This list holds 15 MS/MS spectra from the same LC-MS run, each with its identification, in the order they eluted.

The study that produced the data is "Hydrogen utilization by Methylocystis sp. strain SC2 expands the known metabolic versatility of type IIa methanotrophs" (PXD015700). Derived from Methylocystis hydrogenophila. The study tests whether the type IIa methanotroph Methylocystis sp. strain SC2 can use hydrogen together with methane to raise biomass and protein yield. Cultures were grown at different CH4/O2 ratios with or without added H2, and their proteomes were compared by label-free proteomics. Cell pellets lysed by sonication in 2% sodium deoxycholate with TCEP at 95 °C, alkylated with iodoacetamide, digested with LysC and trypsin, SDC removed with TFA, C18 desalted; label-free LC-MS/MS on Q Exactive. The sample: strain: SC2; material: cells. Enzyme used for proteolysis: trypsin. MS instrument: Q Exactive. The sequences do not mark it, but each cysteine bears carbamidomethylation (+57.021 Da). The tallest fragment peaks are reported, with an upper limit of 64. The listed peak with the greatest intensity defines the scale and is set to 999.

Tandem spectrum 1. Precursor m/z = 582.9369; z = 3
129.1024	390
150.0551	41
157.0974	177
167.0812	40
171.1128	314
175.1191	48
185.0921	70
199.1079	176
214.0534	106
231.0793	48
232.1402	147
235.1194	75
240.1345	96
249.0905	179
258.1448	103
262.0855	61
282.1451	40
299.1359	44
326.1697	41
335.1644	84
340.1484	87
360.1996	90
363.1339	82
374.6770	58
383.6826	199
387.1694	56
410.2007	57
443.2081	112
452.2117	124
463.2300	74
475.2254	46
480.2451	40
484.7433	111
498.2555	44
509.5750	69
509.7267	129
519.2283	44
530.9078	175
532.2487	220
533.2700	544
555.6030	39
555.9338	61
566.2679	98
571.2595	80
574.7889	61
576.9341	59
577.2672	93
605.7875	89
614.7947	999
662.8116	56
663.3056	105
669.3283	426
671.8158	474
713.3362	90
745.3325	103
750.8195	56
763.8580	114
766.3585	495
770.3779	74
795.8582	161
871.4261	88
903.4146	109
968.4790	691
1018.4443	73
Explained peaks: 614.79 y12 2+ | 766.36 y8 | 671.82 y13 2+ | 129.10 a2 | 532.25 y6 | 383.68 y8 2+ | 249.09 int TM(+15.99) | 157.10 b2 | 530.91 y15 3+ | 795.86 y15 2+ | 232.14 y2 | 509.73 y10 2+ | 452.21 y9 2+ | 763.86 y15-CH4SO 2+ | 443.21 y9-H2O 2+ | 903.41 y9 | 663.31 y13-NH3 2+ | 745.33 y14 2+ | 258.14 b3 | 566.27 y11 2+ | 240.13 b3-H2O | 577.27 p-NH3 3+ | 713.34 y14-CH4SO 2+ | 605.79 y12-H2O 2+ | 363.13 int TM(+15.99)N | 235.12 int HP | 463.23 int PIDH | 1018.44 y10 | 262.09 int M(+15.99)N | 576.93 p-H2O 3+ | 374.68 y8-H2O 2+ | 662.81 y13-H2O 2+ | 387.17 b4-H2O | 175.12 y1 | 231.08 int TM(+15.99)-H2O | 475.23 y5 | 519.23 b5 | 326.17 int PID
Interpretation: GVTM(+15.99)NPIDHPHGGGEGR [0.99]
Precursor error: -0.9 ppm

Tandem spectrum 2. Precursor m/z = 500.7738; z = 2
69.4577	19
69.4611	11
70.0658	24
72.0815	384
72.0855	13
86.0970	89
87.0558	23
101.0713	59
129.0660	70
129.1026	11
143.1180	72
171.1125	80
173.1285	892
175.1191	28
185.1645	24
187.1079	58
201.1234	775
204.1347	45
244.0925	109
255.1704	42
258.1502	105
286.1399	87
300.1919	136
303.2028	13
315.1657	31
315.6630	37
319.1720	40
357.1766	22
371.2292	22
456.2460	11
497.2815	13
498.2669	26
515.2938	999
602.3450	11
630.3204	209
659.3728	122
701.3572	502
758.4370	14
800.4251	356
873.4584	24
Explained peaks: 515.29 y5 | 173.13 a2 | 201.12 b2 | 701.36 y7 | 72.08 Imm-V | 800.43 y8 | 630.32 y6 | 300.19 b3 | 258.15 y5 2+ | 86.10 Imm-L/I | 286.14 int VAD | 171.11 int VA | 143.12 int VA-CO | 319.17 y3 | 315.66 y6 2+ | 175.12 y1 | 498.27 y5-NH3 | 70.07 Imm-P | 371.23 b4 | 497.28 y5-H2O
Interpretation: SLVADPVGSR [0.99]
Precursor error: -1.9 ppm

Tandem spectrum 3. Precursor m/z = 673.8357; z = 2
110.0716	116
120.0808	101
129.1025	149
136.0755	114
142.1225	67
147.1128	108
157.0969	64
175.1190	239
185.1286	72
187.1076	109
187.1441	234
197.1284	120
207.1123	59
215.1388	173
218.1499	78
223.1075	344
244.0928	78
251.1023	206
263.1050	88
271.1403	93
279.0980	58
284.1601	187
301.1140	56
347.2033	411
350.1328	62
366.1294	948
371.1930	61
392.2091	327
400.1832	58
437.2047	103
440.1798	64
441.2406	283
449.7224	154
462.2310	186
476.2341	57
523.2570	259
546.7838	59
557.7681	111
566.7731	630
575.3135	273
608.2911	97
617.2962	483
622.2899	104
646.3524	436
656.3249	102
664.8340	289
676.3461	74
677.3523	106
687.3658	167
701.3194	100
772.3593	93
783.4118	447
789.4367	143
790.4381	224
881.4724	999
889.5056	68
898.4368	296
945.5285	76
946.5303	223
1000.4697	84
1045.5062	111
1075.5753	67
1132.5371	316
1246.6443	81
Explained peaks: 566.77 y10 2+ | 617.30 y11 2+ | 783.41 y7 | 646.35 y6 | 347.20 y3 | 392.21 y7 2+ | 1132.54 y10 | 898.44 y8 | 664.83 p-H2O 2+ | 575.31 y5 | 523.26 y9 2+ | 175.12 y1 | 187.14 a2 | 284.16 b3-H2O | 462.23 y4 | 215.14 b2 | 449.72 y8 2+ | 197.13 b2-H2O | 110.07 Imm-H | 1045.51 y9 | 557.77 y10-H2O 2+ | 120.08 Imm-F | 701.32 b6 | 608.29 y11-H2O 2+ | 772.36 b7 | 263.11 int FD | 1000.47 b9 | 185.13 int AI | 350.13 int SFD
Interpretation: LTSFDHAIDTAR [0.99]
Precursor error: -4.3 ppm
Probably co-isolated: VGNEGVITVEEAK (2+, m/z 672.85): 147.11 y1 | 157.10 b2 | 218.15 y2 | 271.14 b3 | 400.18 b4 | 476.23 y4 | 676.35 y6 | 789.44 y7 | 945.53 y9

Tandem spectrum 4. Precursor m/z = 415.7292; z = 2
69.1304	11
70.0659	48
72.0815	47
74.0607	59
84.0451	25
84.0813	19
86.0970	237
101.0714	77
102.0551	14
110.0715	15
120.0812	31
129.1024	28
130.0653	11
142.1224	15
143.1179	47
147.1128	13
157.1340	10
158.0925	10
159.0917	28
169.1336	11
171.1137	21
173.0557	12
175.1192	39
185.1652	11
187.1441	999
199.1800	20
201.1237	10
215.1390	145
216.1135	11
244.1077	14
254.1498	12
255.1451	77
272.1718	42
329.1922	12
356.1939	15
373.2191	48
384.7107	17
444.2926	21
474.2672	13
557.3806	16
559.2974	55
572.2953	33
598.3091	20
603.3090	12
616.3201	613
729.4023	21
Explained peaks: 187.14 a2 | 616.32 y5 | 86.10 Imm-L/I | 215.14 b2 | 255.15 y2-NH3 | 74.06 a1 | 70.07 Imm-P | 373.22 y3 | 143.12 int LG-CO | 272.17 y2 | 175.12 y1 | 159.09 Imm-W | 729.40 y6 | 171.11 int LG | 598.31 y5-H2O | 356.19 y3-NH3 | 244.11 int GW | 254.15 b3-H2O | 216.11 int GW-CO | 158.09 y1-NH3
Interpretation: TLGWTPR [0.99]
Precursor error: -1.0 ppm

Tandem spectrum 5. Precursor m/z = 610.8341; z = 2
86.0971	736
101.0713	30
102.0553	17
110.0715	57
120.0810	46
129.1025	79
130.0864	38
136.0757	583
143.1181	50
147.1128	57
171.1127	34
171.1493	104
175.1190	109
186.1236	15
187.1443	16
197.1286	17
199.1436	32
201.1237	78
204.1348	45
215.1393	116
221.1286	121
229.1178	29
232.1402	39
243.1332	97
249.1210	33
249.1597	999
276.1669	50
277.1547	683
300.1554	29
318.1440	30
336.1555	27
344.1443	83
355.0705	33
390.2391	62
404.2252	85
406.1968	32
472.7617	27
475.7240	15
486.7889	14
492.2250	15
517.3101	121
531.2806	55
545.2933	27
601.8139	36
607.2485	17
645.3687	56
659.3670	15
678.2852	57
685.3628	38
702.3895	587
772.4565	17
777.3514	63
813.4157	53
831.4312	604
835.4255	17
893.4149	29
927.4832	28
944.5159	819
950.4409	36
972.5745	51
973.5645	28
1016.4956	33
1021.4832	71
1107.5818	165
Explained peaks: 249.16 a2 | 944.52 y8 | 86.10 Imm-L/I | 277.15 b2 | 831.43 y7 | 702.39 y6 | 136.08 Imm-Y | 1107.58 y9 | 517.31 y4 | 215.14 int LE-CO | 175.12 y1 | 243.13 int LE | 404.23 y3 | 390.24 b3 | 645.37 y5 | 813.42 y7-H2O | 276.17 y2 | 685.36 y6-NH3 | 406.20 int YLE | 101.07 Imm-Q | 300.16 int LEG | 472.76 y8 2+ | 545.29 y9-H2O 2+ | 102.06 Imm-E
Interpretation: IYLEGQLQTR [0.85]; else IYIEGQLQTR [0.15]
The I/L forms fit the peaks equally well.
Precursor error: -2.0 ppm

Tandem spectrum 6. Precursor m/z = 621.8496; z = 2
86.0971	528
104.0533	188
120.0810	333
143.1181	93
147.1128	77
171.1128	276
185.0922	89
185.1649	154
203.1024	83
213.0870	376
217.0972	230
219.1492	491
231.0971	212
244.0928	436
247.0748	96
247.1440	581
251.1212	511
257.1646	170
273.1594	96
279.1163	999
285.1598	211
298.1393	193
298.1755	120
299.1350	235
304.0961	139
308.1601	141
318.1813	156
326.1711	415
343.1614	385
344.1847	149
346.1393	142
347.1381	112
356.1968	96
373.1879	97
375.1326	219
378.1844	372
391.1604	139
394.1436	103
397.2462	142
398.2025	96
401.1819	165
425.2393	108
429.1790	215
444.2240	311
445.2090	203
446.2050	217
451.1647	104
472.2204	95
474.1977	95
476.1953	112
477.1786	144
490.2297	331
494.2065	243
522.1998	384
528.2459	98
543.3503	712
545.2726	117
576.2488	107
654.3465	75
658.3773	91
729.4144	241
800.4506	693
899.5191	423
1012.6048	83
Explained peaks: 543.35 y5 | 800.45 y8 | 86.10 Imm-L/I | 899.52 y9 | 326.17 b3-H2O | 213.09 b2-H2O | 729.41 y7 | 231.10 b2 | 344.18 b3 | 397.25 int PSIV | 298.18 int PSI | 425.24 b4-H2O | 658.38 y6 | 1012.60 y10 | 203.10 a2 | 147.11 y1
Interpretation: ETIVAADPSIVK [0.99]
Precursor error: -1.7 ppm

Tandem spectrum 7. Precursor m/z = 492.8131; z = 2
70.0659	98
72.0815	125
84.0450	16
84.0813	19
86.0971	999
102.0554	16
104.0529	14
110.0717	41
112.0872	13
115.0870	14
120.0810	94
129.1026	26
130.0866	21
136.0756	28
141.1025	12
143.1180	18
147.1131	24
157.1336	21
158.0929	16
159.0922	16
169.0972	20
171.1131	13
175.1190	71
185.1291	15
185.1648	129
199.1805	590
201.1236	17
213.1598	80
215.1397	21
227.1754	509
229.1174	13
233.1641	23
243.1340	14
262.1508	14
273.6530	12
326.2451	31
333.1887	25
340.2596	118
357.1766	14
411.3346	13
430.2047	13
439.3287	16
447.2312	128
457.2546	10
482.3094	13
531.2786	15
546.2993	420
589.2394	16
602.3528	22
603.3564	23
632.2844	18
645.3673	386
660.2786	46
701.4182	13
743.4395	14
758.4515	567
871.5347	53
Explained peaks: 86.10 Imm-L/I | 199.18 a2 | 758.45 y7 | 227.18 b2 | 546.30 y5 | 645.37 y6 | 185.16 int LV-CO | 447.23 y4 | 72.08 Imm-V | 340.26 b3 | 213.16 int LV | 175.12 y1 | 871.53 y8 | 326.25 int LLV | 333.19 y3 | 439.33 b4 | 158.09 y1-NH3 | 262.15 y2 | 411.33 a4 | 112.09 Imm-R-NH3 | 430.20 y4-NH3 | 273.65 y5 2+
Interpretation: LLLVVNASR [0.99]
Precursor error: -1.1 ppm

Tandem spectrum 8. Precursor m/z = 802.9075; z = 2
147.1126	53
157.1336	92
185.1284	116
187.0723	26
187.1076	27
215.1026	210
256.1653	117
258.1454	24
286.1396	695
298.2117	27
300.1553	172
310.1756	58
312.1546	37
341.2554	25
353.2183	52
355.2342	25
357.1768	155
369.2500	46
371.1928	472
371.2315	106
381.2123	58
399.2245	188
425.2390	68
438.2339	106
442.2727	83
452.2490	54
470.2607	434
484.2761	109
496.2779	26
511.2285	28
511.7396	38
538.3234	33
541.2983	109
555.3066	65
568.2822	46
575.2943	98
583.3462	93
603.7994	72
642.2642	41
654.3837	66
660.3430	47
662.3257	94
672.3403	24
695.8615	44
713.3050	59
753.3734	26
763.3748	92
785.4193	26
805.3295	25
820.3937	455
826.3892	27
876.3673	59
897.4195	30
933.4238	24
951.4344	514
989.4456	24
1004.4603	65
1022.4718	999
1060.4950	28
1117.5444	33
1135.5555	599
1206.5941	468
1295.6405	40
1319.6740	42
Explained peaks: 1022.47 y10 | 286.14 b3 | 1135.56 y11 | 951.43 y9 | 371.19 int DALA | 1206.59 y12 | 820.39 y8 | 470.26 b5 | 215.10 b2 | 399.22 b4 | 300.16 int DAL | 256.17 int ALA | 185.13 int AL | 371.23 a4 | 438.23 y4 | 575.29 y5 | 662.33 y6 | 583.35 b6 | 763.37 y7 | 157.13 int AL-CO | 603.80 y12 2+ | 654.38 b7 | 1004.46 y10-H2O | 381.21 y3 | 310.18 y2 | 452.25 b5-H2O | 147.11 y1 | 660.34 y13 2+ | 369.25 int ALAI | 568.28 y11 2+ | 695.86 y14 2+ | 1319.67 y13 | 1295.64 b14 | 511.74 y10 2+ | 1117.54 y11-H2O | 187.11 a2 | 298.21 int LAI | 753.37 y15 2+ | 785.42 b8 | 187.07 int DA | 933.42 y9-H2O | 258.15 a3
Interpretation: VDALAIAMGTSHGAYK [0.99]
Precursor error: -1.5 ppm

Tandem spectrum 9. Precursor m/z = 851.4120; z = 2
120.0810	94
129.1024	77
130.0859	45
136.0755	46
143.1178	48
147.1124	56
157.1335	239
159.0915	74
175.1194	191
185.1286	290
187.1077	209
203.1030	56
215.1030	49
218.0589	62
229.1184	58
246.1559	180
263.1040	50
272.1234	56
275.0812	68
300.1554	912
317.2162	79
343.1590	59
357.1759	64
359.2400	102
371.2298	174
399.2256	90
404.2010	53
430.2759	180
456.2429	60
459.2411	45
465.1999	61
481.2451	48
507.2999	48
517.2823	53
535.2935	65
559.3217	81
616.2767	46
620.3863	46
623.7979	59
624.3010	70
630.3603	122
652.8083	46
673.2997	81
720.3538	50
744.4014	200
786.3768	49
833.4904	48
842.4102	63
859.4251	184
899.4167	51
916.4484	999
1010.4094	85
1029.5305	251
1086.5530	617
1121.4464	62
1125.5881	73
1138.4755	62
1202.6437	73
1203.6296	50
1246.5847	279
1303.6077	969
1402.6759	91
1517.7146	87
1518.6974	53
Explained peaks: 916.45 y9 | 1303.61 y13 | 300.16 b3 | 1086.55 y11 | 185.13 b2 | 1246.58 y12 | 1029.53 y10 | 157.13 a2 | 187.11 int DV-CO | 744.40 y7 | 175.12 y1 | 859.43 y8 | 430.28 y4 | 246.16 y2 | 371.23 a4 | 630.36 y6 | 359.24 y3 | 1402.68 y14 | 399.23 b4 | 1517.71 y15 | 673.30 b7 | 559.32 y5 | 624.30 y12 2+ M+1 | 275.08 int GCG | 842.41 p-H2O 2+ | 218.06 int GC | 456.24 b5 | 623.80 y12 2+ | 343.16 int GLGD | 229.12 int LD | 272.12 int DVG | 899.42 y9-NH3 | 215.10 int DV | 786.38 b8 | 616.28 b6
Interpretation: ALDVGCGLGDNAEALAR [0.99]
Precursor error: -3.4 ppm

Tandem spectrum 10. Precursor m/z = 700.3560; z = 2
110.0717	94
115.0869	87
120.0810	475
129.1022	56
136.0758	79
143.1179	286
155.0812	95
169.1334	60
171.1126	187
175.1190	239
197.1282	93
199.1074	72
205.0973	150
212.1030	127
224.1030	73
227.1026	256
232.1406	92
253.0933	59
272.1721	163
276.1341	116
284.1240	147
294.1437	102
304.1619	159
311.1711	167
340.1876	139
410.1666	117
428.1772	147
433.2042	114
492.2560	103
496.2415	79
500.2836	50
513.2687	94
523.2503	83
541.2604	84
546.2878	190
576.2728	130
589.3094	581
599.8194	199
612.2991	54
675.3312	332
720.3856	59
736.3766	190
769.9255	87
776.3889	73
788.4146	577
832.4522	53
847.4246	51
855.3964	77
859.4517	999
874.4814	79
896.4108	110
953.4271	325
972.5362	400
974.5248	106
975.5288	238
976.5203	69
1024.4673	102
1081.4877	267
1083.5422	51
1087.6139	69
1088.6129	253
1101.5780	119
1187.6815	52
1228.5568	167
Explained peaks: 859.45 y7 | 788.41 y6 | 972.54 y8 | 675.33 y5 | 175.12 y1 | 599.82 y10 2+ | 546.29 y4 | 304.16 y2 | 284.12 int GPE | 428.18 b5 | 340.19 int PEL | 212.10 int GGP | 1101.58 y9 | 410.17 b5-H2O | 433.20 y3 | 513.27 a6 | 541.26 b6 | 523.25 b6-H2O | 612.30 b7
Interpretation: SGGPELALELEER [0.99]
Precursor error: -1.2 ppm

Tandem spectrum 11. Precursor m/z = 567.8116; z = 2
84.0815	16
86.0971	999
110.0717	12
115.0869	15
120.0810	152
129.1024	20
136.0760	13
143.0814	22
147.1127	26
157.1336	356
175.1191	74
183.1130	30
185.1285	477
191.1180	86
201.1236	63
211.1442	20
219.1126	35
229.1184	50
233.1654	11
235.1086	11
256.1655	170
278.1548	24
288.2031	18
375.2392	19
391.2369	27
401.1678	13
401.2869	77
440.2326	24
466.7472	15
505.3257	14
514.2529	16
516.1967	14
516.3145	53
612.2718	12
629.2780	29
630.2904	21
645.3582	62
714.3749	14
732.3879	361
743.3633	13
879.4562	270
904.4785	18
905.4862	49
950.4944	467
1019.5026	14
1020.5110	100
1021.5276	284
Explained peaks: 86.10 Imm-L/I | 185.13 b2 | 950.49 y8 | 732.39 y6 | 157.13 a2 | 1021.53 y9 | 879.46 y7 | 256.17 b3 | 120.08 Imm-F | 191.12 int AF-CO | 401.29 y3 | 175.12 y1 | 645.36 y5 | 516.31 y4 | 219.11 int AF | 440.23 y7 2+ | 143.08 int AA | 288.20 y2 | 115.09 int AA-CO | 466.75 y8-H2O 2+ | 714.37 y6-H2O | 235.11 int FS
Interpretation: IAAFSEDLLR [0.99]
Precursor error: +0.5 ppm
Probably co-isolated: IDGDDLLIMK (2+, m/z 566.80): 147.11 y1 | 229.12 b2 | 278.15 y2 | 391.24 y3 | 401.17 b4 | 516.20 b5 | 629.28 b6 | 904.48 y8 | 1019.50 y9

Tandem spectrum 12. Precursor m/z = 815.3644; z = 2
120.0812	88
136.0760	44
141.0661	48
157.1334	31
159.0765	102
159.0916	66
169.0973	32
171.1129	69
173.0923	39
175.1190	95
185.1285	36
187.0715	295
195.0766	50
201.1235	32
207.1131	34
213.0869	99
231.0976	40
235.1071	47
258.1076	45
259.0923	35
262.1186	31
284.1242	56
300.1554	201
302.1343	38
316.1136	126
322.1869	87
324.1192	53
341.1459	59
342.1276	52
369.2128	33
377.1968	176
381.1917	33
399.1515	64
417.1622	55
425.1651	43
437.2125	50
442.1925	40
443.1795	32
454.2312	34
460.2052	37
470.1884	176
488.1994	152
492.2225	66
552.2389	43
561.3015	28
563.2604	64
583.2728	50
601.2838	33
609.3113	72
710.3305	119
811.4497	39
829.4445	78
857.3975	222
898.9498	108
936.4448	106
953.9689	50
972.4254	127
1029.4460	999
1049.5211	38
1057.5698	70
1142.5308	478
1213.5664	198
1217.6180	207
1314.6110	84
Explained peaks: 1029.45 y9 | 1142.53 y10 | 187.07 b2 | 857.40 y7 | 1213.57 y11 | 377.20 y3 | 470.19 b5-H2O | 488.20 b5 | 972.43 y8 | 316.11 b3 | 710.33 y6 | 159.08 a2 | 213.09 int ET-H2O | 175.12 y1 | 120.08 Imm-F | 1314.61 y12 | 171.11 int IG | 492.22 y4 | 399.15 b4-H2O | 563.26 y5 | 284.12 int ETA-H2O | 417.16 b4 | 583.27 b6-H2O | 258.11 int ADA | 231.10 int ET | 173.09 int TA | 302.13 int ETA | 460.21 a5 | 185.13 int AI | 259.09 int EE | 601.28 b6 | 157.13 int AI-CO
Interpretation: GEETAIGDFFADAMR [0.99]
Precursor error: +0.1 ppm

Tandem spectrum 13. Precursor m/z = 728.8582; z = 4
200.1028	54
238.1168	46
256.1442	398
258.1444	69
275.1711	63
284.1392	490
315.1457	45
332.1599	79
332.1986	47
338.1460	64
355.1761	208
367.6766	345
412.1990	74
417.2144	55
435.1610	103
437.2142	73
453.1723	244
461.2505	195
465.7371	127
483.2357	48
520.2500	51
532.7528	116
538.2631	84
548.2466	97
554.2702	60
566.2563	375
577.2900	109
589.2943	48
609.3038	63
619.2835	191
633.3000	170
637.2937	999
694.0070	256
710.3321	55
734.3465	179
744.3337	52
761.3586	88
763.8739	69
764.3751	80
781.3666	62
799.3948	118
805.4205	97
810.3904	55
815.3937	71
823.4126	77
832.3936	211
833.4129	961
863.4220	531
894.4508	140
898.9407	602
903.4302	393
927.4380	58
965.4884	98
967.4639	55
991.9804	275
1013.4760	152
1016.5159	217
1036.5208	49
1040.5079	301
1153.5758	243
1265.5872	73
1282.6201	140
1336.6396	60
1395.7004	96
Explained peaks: 637.29 b6 | 833.41 b8 | 898.94 y17 2+ | 863.42 y16 2+ | 284.14 int PW | 256.14 int PW-CO | 903.43 y8 | 566.26 b5 | 367.68 b7 2+ | 1040.51 y19 2+ | 991.98 y18 2+ | 694.01 y19 3+ | 453.17 b4 | 1153.58 y10 | 1016.52 y9 | 832.39 y7 | 355.18 int PWA | 461.25 y3 | 619.28 b6-H2O | 734.35 b7 | 633.30 y5 | 1282.62 y11 | 465.74 b9 2+ | 799.39 y14 2+ | 577.29 y10 2+ | 435.16 b4-H2O | 805.42 a8 | 548.25 b5-H2O | 1395.70 y12 | 761.36 y6 | 538.26 a5 | 764.38 y13 2+ M+1 | 412.20 int PWAG | 437.21 int AHDI | 1265.59 y11-NH3 | 258.14 y2-NH3 | 763.87 y13 2+ | 338.15 b3 | 275.17 y2 | 554.27 int PWAGAA | 417.21 b8 2+ | 200.10 int AQ | 744.33 y6-NH3 | 483.24 int PWAGA | 315.15 int WQ
Interpretation: EAHDIAPVPWAGAAMLEHLAAQGDWQK [0.99]
Precursor error: -1.3 ppm

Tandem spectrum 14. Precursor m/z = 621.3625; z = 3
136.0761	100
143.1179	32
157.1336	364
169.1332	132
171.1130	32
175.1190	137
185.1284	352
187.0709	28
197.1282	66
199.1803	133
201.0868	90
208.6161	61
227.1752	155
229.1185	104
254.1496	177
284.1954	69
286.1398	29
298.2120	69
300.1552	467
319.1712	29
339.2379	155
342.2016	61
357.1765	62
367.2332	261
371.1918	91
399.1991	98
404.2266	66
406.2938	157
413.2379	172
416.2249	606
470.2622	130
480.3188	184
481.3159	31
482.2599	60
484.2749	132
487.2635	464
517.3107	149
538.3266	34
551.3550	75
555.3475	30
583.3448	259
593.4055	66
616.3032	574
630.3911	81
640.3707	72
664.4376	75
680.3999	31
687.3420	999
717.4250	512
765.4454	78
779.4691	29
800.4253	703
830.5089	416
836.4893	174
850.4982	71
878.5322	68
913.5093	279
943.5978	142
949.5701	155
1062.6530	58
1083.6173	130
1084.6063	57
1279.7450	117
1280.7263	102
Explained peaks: 687.34 y7 | 800.43 y8 | 416.22 y4 | 616.30 y6 | 487.26 y5 | 157.13 a2 | 185.13 b2 | 913.51 y9 | 367.23 int AVPV | 583.34 b6 | 480.32 int PVGII | 254.15 int PVG | 836.49 b9 | 413.24 b4 | 227.18 int LL | 949.57 b10 | 175.12 y1 | 199.18 int LL-CO | 169.13 int VP-CO | 484.27 b5 | 1083.62 y11 | 1279.75 y13 | 229.12 int LD | 399.20 y4-NH3 | 201.09 int AE | 640.37 y13 2+ | 298.21 b3 | 284.20 int GII | 197.13 int VP | 593.41 int PVGIII | 208.62 y4 2+ | 342.20 int LLD | 1062.65 b11 | 143.12 int AV-CO | 171.11 int AV | 680.40 b7 | 555.35 a6 | 779.47 b8 | 319.17 y3 | 286.14 int DAV
Interpretation: ALLDAVPVGIIIAEAPSGR [0.99]
Precursor error: -0.9 ppm
Probably co-isolated: ADLLLSIIASAR (2+, m/z 621.87): 187.07 b2 | 300.16 b3 | 404.23 y4 | 517.31 y5 | 630.39 y6 | 717.43 y7 | 830.51 y8 | 943.60 y9

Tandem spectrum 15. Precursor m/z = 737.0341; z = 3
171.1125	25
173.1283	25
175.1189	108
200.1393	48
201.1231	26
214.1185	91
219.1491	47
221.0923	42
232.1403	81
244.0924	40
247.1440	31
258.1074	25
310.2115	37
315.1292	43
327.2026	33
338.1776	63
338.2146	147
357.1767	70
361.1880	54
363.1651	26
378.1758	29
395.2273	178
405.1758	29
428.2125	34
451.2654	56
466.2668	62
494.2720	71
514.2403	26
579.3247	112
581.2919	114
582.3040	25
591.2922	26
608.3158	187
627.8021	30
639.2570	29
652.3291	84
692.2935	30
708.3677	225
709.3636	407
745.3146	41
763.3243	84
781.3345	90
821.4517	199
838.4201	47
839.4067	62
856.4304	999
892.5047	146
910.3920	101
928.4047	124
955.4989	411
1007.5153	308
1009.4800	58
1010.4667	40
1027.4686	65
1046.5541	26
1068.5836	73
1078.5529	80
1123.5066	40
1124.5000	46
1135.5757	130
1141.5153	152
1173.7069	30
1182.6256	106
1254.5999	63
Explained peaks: 856.43 y7 | 955.50 y8 | 709.36 y6 | 608.32 y5 | 1141.52 b11 | 928.40 b9 | 175.12 y1 | 1182.63 y10 | 910.39 b9-H2O | 214.12 int VN | 781.33 b8 | 763.32 b8-H2O | 232.14 y2 | 1068.58 y9 | 494.27 y4 | 1027.47 b10 | 1254.60 b12 | 839.41 y7-NH3 | 361.19 int FVN | 219.15 int FV-CO | 838.42 y7-H2O | 1124.50 b11-H2O M+1 | 221.09 b2 | 1123.51 b11-H2O | 327.20 int VNL | 247.14 int FV | 692.29 b7-H2O | 405.18 b4-H2O | 639.26 b6 | 378.18 y3-NH3 | 363.17 int FTN | 591.29 y5-NH3 | 258.11 int DAA
Interpretation: YGTTTDAAFVNLVFTNVYGR [0.99]
Precursor error: -2.1 ppm